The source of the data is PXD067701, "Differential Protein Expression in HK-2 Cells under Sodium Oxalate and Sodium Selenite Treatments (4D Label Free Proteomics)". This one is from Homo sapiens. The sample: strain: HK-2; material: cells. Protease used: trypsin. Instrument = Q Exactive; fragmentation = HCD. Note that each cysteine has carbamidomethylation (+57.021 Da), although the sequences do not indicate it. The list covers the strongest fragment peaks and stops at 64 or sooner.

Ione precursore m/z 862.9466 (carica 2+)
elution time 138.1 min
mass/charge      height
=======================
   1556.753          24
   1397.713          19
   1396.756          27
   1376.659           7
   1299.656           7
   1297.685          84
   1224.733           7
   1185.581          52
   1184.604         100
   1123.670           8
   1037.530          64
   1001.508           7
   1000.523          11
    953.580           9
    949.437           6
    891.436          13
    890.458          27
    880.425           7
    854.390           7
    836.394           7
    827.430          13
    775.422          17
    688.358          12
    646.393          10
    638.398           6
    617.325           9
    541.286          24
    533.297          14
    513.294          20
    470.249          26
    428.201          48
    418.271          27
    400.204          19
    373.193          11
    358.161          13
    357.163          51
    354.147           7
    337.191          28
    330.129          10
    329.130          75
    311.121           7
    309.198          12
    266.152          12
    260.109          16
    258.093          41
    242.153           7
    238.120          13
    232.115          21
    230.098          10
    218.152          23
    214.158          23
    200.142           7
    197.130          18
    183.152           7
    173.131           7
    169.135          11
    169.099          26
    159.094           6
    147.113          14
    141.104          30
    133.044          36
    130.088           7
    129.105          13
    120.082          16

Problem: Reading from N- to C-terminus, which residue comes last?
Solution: K, that is, lysine.

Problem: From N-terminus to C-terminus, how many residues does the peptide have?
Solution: The peptide is 15 residues long.

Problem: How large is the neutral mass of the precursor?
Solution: 1723.879 Da, where the mass equals 2 times (m/z − 1.00728).

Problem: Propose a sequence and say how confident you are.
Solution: APCVLFFDELDSIAK
Estimated probability: 99%

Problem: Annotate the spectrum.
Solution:
m/z 120.082: Imm-F
m/z 129.105: y1-H2O
m/z 130.088: y1-NH3
m/z 133.044: Imm-C(cam)
m/z 141.104: a2
m/z 147.113: y1
m/z 169.099: b2
m/z 200.142: y2-H2O
m/z 218.152: y2
m/z 230.098: int PC-CO
m/z 232.115: int CV-CO
m/z 258.093: int PC
m/z 260.109: int CV
m/z 311.121: b3-H2O
m/z 329.130: b3
m/z 357.163: int PCV
m/z 373.193: int CVL
m/z 400.204: a4
m/z 418.271: y4
m/z 428.201: b4
m/z 470.249: int PCVL
m/z 513.294: a5
m/z 533.297: y5
m/z 541.286: b5
m/z 646.393: y6
m/z 688.358: b6
m/z 775.422: y7
m/z 827.430: y14^2
m/z 890.458: y8
m/z 1037.530: y9
m/z 1184.604: y10
m/z 1297.685: y11
m/z 1376.659: b12-H2O
m/z 1396.756: y12

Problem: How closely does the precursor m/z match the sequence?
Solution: Calc. m/z 862.9318, error +17.1 ppm.

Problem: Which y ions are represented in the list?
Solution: y1, y2, y4, y5, y6, y7, y8, y9, y10, y11, y12 and y14.

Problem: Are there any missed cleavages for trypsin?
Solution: Zero.

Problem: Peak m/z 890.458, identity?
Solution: m/z 890.458 is y8: the last 8 residues (DELDSIAK), charge 1+.